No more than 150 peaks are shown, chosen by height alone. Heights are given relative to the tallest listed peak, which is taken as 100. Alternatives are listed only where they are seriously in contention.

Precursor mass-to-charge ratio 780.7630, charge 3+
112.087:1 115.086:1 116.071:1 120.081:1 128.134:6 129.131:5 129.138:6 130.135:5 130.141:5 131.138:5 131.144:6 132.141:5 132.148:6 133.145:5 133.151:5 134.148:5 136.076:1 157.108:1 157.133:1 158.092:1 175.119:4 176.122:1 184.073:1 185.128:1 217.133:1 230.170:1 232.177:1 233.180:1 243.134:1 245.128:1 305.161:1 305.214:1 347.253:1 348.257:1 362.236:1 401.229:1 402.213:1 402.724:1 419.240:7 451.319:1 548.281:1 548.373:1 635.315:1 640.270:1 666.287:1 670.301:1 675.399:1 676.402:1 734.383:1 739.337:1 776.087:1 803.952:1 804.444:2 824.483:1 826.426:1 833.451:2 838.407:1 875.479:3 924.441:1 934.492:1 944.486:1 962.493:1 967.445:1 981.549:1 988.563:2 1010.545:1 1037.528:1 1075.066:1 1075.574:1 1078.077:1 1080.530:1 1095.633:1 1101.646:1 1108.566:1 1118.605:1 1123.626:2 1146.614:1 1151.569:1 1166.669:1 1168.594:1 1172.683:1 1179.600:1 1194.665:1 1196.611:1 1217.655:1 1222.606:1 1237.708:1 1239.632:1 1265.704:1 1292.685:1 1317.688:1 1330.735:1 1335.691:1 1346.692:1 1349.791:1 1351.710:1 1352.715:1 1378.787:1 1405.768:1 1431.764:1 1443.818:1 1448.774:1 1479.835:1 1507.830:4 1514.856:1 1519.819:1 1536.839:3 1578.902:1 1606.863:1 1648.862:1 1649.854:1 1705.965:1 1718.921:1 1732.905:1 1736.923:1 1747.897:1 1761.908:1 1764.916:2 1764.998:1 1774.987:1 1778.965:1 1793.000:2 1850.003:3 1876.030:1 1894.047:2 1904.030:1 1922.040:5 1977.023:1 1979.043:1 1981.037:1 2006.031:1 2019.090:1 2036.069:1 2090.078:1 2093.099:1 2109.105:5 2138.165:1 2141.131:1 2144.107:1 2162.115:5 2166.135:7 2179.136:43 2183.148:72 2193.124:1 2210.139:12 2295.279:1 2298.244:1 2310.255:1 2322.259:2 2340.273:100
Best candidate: no peptide assigned
Neutral mass: 2339.267 Da

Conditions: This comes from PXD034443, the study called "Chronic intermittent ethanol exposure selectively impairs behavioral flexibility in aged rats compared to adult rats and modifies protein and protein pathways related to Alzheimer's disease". The analysed material came from Rattus norvegicus. The sample: material: hippocampus; time: aged (70 weeks old at start); tmt mix: ethanol gavage and water gavage rats; fraction: 22. Proteolytic enzyme: trypsin. The mass spectrometer used for acquisition was Q Exactive HF.